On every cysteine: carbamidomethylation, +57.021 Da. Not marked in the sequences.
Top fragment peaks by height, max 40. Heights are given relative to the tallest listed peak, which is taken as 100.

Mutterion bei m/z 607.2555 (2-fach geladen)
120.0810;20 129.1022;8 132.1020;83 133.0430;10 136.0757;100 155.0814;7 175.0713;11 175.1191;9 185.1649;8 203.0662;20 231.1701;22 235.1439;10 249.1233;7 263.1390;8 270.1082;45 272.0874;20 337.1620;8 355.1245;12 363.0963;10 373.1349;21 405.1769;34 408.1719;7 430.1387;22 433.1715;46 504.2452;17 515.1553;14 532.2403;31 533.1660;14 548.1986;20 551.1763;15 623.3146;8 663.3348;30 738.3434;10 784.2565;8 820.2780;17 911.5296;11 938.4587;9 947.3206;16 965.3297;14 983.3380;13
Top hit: DSSTCPGDYVL
Chance of being right: 99%
Close rivals: none in contention
Modified residues: only the fixed ones; Chemical formula: C50H76N12O21S; Calculated mass: 1212.4969 Da; Precursor mass error: -0.3 ppm; Cleavages seen: 5 of 10; From protein: Crk-like protein (CRKL, P46109); Residues: 40-50; Neutral mass: 1212.496 Da
Ions assigned:
132.1020 y1
133.0430 immonium C(cam)
136.0757 immonium Y
155.0814 int(PG)
175.0713 a2
203.0662 b2
231.1701 y2
235.1439 int(YV-CO)
263.1390 int(YV)
270.1082 int(PGD)
272.0874 b3-H2O
373.1349 b4-H2O
430.1387 int(CPGD)
433.1715 int(PGDY)
532.2403 int(PGDYV)
533.1660 b5-H2O
551.1763 b5
663.3348 y6
820.2780 b8
965.3297 b9-H2O
983.3380 b9

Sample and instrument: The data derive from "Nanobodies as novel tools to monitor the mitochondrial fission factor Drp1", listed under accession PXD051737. organism=Homo sapiens. Sample conditions: strain: U2OS; material: cell lysate pull-down (bound fraction); extract: nanotrap immunoprecipitation. Proteins were cut into peptides with trypsin. Which instrument? Q Exactive HF. Fragment peaks have been charge-reduced to 1+ wherever their charge could be determined.